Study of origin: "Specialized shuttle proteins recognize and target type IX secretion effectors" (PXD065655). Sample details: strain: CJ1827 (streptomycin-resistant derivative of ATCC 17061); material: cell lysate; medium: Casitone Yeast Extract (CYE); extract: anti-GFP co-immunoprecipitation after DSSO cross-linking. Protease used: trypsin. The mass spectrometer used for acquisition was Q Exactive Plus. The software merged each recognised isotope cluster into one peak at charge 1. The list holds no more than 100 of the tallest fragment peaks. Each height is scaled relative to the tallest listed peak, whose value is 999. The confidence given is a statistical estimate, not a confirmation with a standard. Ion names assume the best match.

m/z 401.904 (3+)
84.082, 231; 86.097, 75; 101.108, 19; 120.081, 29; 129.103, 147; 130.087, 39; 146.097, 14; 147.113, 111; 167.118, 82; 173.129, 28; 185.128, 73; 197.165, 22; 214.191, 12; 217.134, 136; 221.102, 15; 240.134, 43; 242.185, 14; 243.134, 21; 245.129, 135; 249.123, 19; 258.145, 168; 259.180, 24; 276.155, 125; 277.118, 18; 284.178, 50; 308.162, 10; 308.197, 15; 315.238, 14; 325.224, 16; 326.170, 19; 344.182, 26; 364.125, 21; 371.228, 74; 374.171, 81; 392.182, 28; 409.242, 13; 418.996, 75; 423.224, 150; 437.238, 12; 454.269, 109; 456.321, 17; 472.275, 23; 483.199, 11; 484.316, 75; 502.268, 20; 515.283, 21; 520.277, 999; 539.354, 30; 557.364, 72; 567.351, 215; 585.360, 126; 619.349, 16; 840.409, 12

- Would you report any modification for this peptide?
  No, there is none to report.

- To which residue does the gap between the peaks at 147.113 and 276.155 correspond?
  The match is glutamate (E): gap 129.042, residue mass 129.043.

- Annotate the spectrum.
  147.113 y_1+
276.155 y_2+
423.224 y_3+
520.277 y_4+
619.349 y_5+
242.185 b_2+
371.228 b_3+
484.316 b_4+
585.360 b_5+
129.103 y_1-H2O+
130.087 y_1-NH3+
258.145 y_2-H2O+
502.268 y_4-H2O+
567.351 b_5-H2O+
284.178 b_5-H2O++
101.108 a_1+
214.191 a_2+
456.321 a_4+
557.364 a_5+
217.134 PF-CO internal
243.134 IE internal
245.129 PF internal
249.123 FE-CO internal
277.118 FE internal
326.170 EIT-H2O internal
344.182 EIT internal
374.171 PFE internal
84.082 imm K-NH3
86.097 imm L/I
120.081 imm F

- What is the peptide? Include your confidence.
  KIEITVPFEK (confidence 0.99)

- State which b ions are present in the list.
  b2, b3, b4 and b5.

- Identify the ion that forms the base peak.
  The signal at m/z 520.277 is annotated y_4+: the last 4 residues (PFEK), charge 1+.

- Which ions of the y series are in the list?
  y1, y2, y3, y4 and y5.